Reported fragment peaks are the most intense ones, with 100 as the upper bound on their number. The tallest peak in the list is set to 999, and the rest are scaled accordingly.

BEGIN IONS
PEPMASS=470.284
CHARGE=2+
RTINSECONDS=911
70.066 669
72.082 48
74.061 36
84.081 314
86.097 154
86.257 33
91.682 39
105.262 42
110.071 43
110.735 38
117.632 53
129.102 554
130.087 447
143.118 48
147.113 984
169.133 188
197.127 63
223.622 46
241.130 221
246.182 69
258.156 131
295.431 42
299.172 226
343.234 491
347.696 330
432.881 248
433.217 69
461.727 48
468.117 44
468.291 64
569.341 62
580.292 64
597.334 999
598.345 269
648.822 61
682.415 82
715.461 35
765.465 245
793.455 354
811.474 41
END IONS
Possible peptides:
  TRPLEPVK - 98%
Elemental formula: C42H74N12O12
Matched intensity: 84%
Bond coverage: 5 of 7
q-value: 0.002
Protein match: Malic enzyme (PSYICH_LOCUS2611, A0A9P0CCI7)
Location: 603-610
Protein's organism: Psylliodes chrysocephalus
Residues whose order the peaks leave open: T1-R2, P3-L4
Identified fragments: 597.334 -> b5+; 147.113 -> y1+; 70.066 -> Imm-P; 129.102 -> y1-H2O+; 343.234 -> y3+; 130.087 -> y1-NH3+; 793.455 -> b7+; 347.696 -> b6++; 84.081 -> Imm-K-NH3; 765.465 -> a7+; 299.172 -> b5++; 241.130 -> b2-NH3+; 169.133 -> int PV-CO; 86.097 -> Imm-L/I; 258.156 -> b2+; 682.415 -> y6+; 246.182 -> y2+; 468.291 -> b4+; 197.127 -> int PV; 569.341 -> a5+; 72.082 -> Imm-V; 74.061 -> a1+

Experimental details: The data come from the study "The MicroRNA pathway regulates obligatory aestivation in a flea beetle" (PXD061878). Species of origin: Psylliodes chrysocephalus. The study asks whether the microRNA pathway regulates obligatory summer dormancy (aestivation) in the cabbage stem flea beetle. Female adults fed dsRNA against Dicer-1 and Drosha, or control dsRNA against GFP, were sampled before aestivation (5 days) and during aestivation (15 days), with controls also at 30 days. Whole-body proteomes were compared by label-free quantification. Proteins were digested with trypsin. Instrument: Q Exactive, HCD.